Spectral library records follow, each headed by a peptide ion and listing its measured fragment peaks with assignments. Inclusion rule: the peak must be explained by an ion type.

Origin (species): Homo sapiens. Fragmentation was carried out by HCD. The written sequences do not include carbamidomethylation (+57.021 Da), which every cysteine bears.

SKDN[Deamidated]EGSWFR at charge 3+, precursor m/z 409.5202
102.055 13 imm E
120.081 12 imm F
145.061 5 internal GS
158.093 8 y1-NH3
159.092 46 imm W
175.119 44 y1
198.124 5 b2-H2O
203.066 8 internal DN[Deamidated]-CO
216.134 13 b2
231.061 15 internal DN[Deamidated]
246.124 43 y3-NH3++
254.637 6 y3++
274.120 11 internal SW
305.160 16 y2-NH3
317.659 7 y5-H2O++
322.187 100 y2
331.162 7 b3
359.156 4 internal KDN[Deamidated]
360.104 4 internal DN[Deamidated]E
446.186 12 b4
491.242 4 y3-NH3
508.267 63 y3
595.298 20 y4
632.251 4 b6
634.309 12 y5-H2O
652.319 19 y5
763.352 5 y6-H2O
P(correct): 0.98